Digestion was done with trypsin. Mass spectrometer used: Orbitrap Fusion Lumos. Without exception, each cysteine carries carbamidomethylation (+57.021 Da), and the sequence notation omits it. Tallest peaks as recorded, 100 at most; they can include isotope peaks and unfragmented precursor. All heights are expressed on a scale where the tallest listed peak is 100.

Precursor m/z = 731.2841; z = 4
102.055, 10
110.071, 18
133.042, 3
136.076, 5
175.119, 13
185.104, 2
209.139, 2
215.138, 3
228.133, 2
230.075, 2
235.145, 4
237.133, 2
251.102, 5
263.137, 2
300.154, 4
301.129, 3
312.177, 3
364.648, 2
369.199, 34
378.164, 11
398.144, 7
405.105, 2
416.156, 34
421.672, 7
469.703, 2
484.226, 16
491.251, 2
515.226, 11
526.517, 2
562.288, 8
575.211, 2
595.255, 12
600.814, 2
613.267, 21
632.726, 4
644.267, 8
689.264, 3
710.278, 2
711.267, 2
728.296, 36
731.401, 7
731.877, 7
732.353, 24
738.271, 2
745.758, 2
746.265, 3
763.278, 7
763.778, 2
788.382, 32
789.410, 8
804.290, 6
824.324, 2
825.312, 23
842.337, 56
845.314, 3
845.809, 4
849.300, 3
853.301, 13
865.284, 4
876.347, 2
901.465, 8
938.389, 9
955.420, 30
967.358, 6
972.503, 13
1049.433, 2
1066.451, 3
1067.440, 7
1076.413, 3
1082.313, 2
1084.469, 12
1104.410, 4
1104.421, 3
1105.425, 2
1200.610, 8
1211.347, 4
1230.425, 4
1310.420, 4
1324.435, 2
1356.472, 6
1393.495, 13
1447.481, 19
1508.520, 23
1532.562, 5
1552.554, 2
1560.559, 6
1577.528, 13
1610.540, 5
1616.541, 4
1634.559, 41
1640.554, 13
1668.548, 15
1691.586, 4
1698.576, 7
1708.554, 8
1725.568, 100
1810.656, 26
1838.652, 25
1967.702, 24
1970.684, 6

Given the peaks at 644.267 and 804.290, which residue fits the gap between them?
Spacing 160.023 -> cysteine (C) with carbamidomethylation, residue mass 160.031.

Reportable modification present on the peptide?
No modifications to list.

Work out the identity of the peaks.
y1+ +R (175.119); y2+ +H (312.177); y3+ +G (369.199); y3++ (185.104); y4+ +D (484.226); y5+ +E (613.267); y6+ +D (728.296); y6++ (364.648); y7+ +N (842.337); y7++ (421.672); y8+ +L (955.420); y9+ +E (1084.469); b3+ +DYH (416.156); b4+ +V (515.226); b5+ +E (644.267); b6+ +C (804.290); b7+ +Y (967.358); b8+ +H (1104.421); b9++ +C (632.726); b10+ +E (1393.495); b11+ +D (1508.520); b12+ +C (1668.548); b13+ +G (1725.568); b14+ +L (1838.652); b15+ +E (1967.702); y5-H2O+ (595.255); y6-H2O+ (710.278); y6-NH3+ (711.267); y7-H2O+ (824.324); y7-NH3+ (825.312); y8-NH3+ (938.389); y8-NH3++ (469.703); y9-H2O+ (1066.451); y9-NH3+ (1067.440); b3-H2O+ (398.144); b11-H2O++ (745.758); a2+ (251.102); a12+ (1640.554); a14+ (1810.656); int. HV-CO (209.139); int. LN (228.133); int. ND (230.075); int. HV (237.133); int. GLE (300.154); int. YH (301.129); int. CED (405.105); imm E (102.055); imm H (110.071); imm C(cam) (133.042); imm Y (136.076); b11-H2O++ isotope (746.265); b8+ isotope (1105.425)

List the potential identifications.
DYHVECYHCEDCGLELNDEDGHR [near certain, 99%]